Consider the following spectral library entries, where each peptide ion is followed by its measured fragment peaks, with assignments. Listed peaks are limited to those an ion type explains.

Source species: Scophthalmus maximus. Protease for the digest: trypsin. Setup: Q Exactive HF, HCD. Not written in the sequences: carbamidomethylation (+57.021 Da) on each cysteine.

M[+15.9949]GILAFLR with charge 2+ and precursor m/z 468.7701
120.081: 371 imm. F, 141.065: 62 b2-CH4SO+,
175.119: 153 y1+, 177.069: 121 a2+,
205.064: 228 b2+, 254.152: 155 b3-CH4SO+,
290.155: 89 a3+, 318.147: 452 b3+,
435.273: 160 y3+, 436.770: 296 precursor-CH4SO++,
460.261: 171 precursor-NH3++, 506.307: 518 y4+,
619.390: 999 y5+, 732.485: 158 y6+,
789.496: 282 y7+
Chance of being right: 0.99

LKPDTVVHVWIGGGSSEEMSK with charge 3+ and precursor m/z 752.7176
110.071: 49 imm. H, 129.102: 999 y1-H2O+,
147.112: 36 y1+, 159.091: 28 imm. W,
234.143: 30 y2+, 242.186: 185 b2+,
413.200: 33 int. PDTV, 445.755: 35 b8++,
495.290: 27 b9++, 512.269: 39 int. PDTVV,
588.329: 28 b10++, 649.331: 74 int. PDTVVH,
901.940: 25 y17++, 911.396: 55 y9+,
968.397: 212 y10+, 999.468: 37 y19-NH3++,
1007.984: 446 y19++, 1081.486: 114 y11+,
1267.565: 146 y12+, 1366.619: 41 y13+,
1503.689: 54 y14+
Chance of being right: 0.99

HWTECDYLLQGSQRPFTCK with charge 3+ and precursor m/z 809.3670
110.071: 999 imm. H, 129.102: 120 y1-H2O+,
136.076: 289 imm. Y, 147.113: 138 y1+,
159.092: 89 imm. W, 296.150: 400 a2+,
307.145: 144 y2+, 324.145: 713 b2+,
604.795: 114 y10++, 652.315: 132 y5+,
661.338: 132 y11++, 799.417: 81 y13++,
803.373: 292 precursor-H2O+++, 829.287: 268 b6+,
936.936: 122 y15++, 992.357: 343 b7+,
1001.465: 98 y16++, 1023.504: 110 y8+,
1043.483: 89 y17-NH3++, 1051.992: 678 y17++,
1080.524: 450 y9+, 1105.440: 326 b8+,
1145.031: 336 y18++, 1191.563: 97 y10-NH3+,
1208.587: 374 y10+, 1321.668: 229 y11+
Chance of being right: 0.90

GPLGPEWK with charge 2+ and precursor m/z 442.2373
127.087: 899 a2+, 129.102: 79 y1-H2O+,
130.087: 33 y1-NH3+, 147.113: 94 y1+,
155.081: 913 b2+, 159.092: 35 imm. W,
183.149: 84 int. PL-CO, 211.144: 30 int. PL,
227.103: 38 int. PE, 240.171: 73 a3+,
250.154: 63 b3-H2O+, 268.166: 82 b3+,
284.124: 83 int. GPE, 316.168: 29 y2-NH3+,
325.185: 46 b4+, 333.192: 333 y2+,
413.726: 174 y7++, 433.728: 36 precursor-NH3++,
470.204: 73 int. GPEW, 494.264: 27 int. PLGPE,
559.287: 250 y4+, 598.303: 26 y5-H2O+,
616.309: 999 y5+, 729.393: 680 y6+
Chance of being right: 0.99

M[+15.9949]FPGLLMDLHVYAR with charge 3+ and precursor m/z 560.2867
110.072: 99 imm. H, 120.081: 135 imm. F,
136.076: 80 imm. Y, 155.081: 235 int. PG,
175.118: 82 y1+, 267.116: 999 a2+,
268.165: 269 int. PGL, 295.111: 153 b2+,
323.175: 96 y5++, 379.718: 118 y6++,
381.251: 97 int. PGLL, 409.219: 165 y3+,
462.252: 152 y12+++, 502.752: 93 y8++,
508.288: 214 y4+, 538.953: 138 precursor-CH4SO+++,
615.840: 71 y10++, 627.319: 109 int. PGLLMD,
644.347: 174 y11++, 645.347: 252 y5+,
692.874: 579 y12++, 758.436: 186 y6+,
873.458: 243 y7+, 1004.497: 378 y8+,
1117.586: 202 y9+, 1287.688: 72 y11+
Chance of being right: 0.99